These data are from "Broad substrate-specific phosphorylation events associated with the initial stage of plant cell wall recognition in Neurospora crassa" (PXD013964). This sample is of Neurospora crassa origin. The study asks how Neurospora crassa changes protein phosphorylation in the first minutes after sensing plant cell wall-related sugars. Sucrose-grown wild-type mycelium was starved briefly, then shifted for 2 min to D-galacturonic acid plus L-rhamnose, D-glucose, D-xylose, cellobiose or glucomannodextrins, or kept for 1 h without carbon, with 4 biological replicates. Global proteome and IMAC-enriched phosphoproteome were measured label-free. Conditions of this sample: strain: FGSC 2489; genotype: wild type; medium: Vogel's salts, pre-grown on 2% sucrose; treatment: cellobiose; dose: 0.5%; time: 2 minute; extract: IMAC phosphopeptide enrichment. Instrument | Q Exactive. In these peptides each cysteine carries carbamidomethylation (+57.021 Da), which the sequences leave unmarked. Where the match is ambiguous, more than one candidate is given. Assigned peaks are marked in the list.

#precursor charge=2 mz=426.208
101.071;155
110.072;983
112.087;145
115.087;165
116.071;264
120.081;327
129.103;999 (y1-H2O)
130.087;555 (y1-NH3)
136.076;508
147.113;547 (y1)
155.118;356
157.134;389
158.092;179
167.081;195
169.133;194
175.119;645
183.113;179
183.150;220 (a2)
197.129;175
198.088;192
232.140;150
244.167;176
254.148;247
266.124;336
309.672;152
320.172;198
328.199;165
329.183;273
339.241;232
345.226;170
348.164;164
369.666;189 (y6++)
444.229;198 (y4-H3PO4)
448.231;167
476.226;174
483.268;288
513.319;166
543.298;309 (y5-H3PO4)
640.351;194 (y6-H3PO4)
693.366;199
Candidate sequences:
1. LPVS[Phospho]PMK: secure
PTMs: phosphorylation on S4; Calculated mass: 850.4024 Da; Backbone bonds with an ion: 2 of 6